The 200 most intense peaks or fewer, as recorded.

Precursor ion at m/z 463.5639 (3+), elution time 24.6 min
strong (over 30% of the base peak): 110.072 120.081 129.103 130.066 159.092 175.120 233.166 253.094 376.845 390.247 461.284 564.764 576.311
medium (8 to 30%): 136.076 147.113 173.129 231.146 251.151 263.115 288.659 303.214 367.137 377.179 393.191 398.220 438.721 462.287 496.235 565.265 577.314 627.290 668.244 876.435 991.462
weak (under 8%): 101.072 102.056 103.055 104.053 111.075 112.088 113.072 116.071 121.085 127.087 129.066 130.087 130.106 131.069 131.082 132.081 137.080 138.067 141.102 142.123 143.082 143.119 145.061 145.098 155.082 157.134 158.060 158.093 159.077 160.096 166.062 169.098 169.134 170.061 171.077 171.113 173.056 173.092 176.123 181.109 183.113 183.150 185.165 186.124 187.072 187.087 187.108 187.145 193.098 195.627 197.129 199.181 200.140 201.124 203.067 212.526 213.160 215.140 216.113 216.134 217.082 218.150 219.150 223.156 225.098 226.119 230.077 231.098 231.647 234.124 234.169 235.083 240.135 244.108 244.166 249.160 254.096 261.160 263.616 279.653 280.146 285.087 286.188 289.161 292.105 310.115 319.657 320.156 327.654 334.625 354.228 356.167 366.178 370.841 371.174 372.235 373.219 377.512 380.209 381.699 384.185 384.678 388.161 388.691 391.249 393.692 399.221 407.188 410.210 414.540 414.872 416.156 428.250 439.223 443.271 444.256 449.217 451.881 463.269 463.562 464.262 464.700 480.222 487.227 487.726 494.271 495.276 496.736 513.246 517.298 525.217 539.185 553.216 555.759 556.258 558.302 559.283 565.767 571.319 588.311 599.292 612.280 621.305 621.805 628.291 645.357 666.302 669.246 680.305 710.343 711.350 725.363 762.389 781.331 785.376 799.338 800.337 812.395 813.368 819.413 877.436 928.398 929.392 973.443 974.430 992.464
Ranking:
- FLHDGGWDASKR - high
Modifications: none | Molecular formula: C62H89N19O18 | Precursor mass error: +4.7 ppm | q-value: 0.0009 | Precursor neutral mass: 1387.670 Da | Residues whose order the peaks leave open: none
Marked peaks:
- y_1, 175.120
- y_2, 303.214
- y_3, 390.247
- y_3^2, 195.627
- y_4, 461.284
- y_4^2, 231.146
- y_5, 576.311
- y_5^2, 288.659
- y_6, 762.389
- y_6^2, 381.699
- y_7, 819.413
- y_7^2, 410.210
- y_8, 876.435
- y_8^2, 438.721
- y_9, 991.462
- y_9^2, 496.235
- y_10^2, 564.764
- y_10^3, 376.845
- y_11^2, 621.305
- y_11^3, 414.540
- b_2, 261.160
- b_3, 398.220
- b_4, 513.246
- b_6, 627.290
- b_7, 813.368
- b_7^2, 407.188
- b_8, 928.398
- y_1-NH3, 158.093
- y_2-NH3, 286.188
- y_3-H2O, 372.235
- y_3-NH3, 373.219
- y_4-H2O, 443.271
- y_4-NH3, 444.256
- y_5-H2O, 558.302
- y_5-NH3, 559.283
- y_5-H2O^2, 279.653
- y_5-NH3^2, 280.146
- y_9-H2O, 973.443
- y_9-NH3, 974.430
- y_9-H2O^2, 487.227
- y_10-H2O^2, 555.759
- b_3-H2O, 380.209
- a_2, 233.166
- a_6, 599.292
- a_7, 785.376
- precursor^3, 463.562
- internal AS-CO, 131.082
- internal DG-CO, 145.061
- internal AS, 159.077
- internal DG, 173.056
- internal DA, 187.072
- internal GW-CO, 216.113
- internal SK, 216.134
- internal LH-CO, 223.156
- internal HD-CO, 225.098
- internal DGG, 230.077
- internal GW, 244.108
- internal LH, 251.151
- internal HD, 253.094
- internal HDG, 310.115
- internal LHD, 366.178
- internal HDGG, 367.137
- internal DGGW, 416.156
- Imm-H, 110.072
- Imm-R-NH3, 112.088
- Imm-F, 120.081
- Imm-W, 159.092
- Imm-H M+1, 111.075
- Imm-F M+1, 121.085
- Imm-W M+1, 160.096
- y_1 M+1, 176.123
- y_4^2 M+1, 231.647
- a_2 M+1, 234.169
- internal HD M+1, 254.096
- y_5^2 M+1, 289.161
- y_10^3 M+1, 377.179
- y_10^3 M+2, 377.512
- y_3 M+1, 391.249
- b_3 M+1, 399.221
- y_11^3 M+1, 414.872
- y_8^2 M+1, 439.223
- y_4 M+1, 462.287
- y_9-H2O^2 M+1, 487.726
- y_9^2 M+1, 496.736
- y_10-H2O^2 M+1, 556.258
- y_10^2 M+1, 565.265
- y_10^2 M+2, 565.767
- y_5 M+1, 577.314
- y_11^2 M+1, 621.805
- b_6 M+1, 628.291
- y_8 M+1, 877.436
- y_9 M+1, 992.464

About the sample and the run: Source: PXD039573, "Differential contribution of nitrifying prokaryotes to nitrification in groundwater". Recorded for this sample: material: groundwater filter biomass (0.2 µm); setting: karstic carbonate rock aquifer groundwater; extract: phenol-chloroform protein extract, in-gel tryptic digest. The digest was prepared with trypsin. Acquired on Q Exactive HF with HCD.